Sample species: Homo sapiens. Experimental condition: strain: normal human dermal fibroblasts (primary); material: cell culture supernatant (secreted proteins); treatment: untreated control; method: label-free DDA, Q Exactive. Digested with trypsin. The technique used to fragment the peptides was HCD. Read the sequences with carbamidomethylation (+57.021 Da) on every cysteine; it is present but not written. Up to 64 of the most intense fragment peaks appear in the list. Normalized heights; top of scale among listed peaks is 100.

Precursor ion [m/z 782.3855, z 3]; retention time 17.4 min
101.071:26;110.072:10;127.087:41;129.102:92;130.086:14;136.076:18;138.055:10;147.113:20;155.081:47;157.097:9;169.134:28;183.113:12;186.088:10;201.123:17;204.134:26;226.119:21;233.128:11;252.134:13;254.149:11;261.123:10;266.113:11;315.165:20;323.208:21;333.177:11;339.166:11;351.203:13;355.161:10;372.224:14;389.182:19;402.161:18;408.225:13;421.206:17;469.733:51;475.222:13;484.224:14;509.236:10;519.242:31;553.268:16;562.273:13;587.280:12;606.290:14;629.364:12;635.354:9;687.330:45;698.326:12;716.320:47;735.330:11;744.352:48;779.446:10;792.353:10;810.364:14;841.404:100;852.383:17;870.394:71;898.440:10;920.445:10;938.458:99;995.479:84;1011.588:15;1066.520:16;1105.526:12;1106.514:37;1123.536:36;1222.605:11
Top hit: GDTGAKGEPGPVGVQGPPGPAGEEGK
Match probability: 0.99
PTMs: none | Monoisotopic mass: 2344.1295 Da | Precursor mass error: +2.2 ppm | Intensity explained: 80% | Neutral mass: 2344.135 Da | Order not shown by the fragments: G1-A5, K6-G7, P9-G10, P20-A21, G22-E23
Matched peaks: y9 841.40, y10 938.46, y1-H2O 129.10, y11 995.48, b10 870.39, y10(2+) 469.73, y8 744.35, b8 716.32, internal-PG 155.08, y7 687.33, internal-PG-CO 127.09, b13-NH3 1106.51, b13 1123.54, y5 519.24, imm. Q 101.07, y2 204.13, internal-GPA 226.12, y1 147.11, y3-H2O 315.17, b5 402.16, y9(2+) 421.21, b10-H2O 852.38, b13-H2O(2+) 553.27, b12 1066.52, y1-NH3 130.09, b11(2+) 484.22, internal-PGP 252.13, internal-PGPV 351.20, b13(2+) 562.27, b11-H2O(2+) 475.22, internal-PGPVG 408.23, b7 587.28, b13-H2O 1105.53, b14 1222.61, internal-GPV 254.15, y3 333.18, internal-QG 186.09, y10-H2O 920.45, internal-PAGE 355.16, internal-PGPAGE 509.24, internal-VG 157.10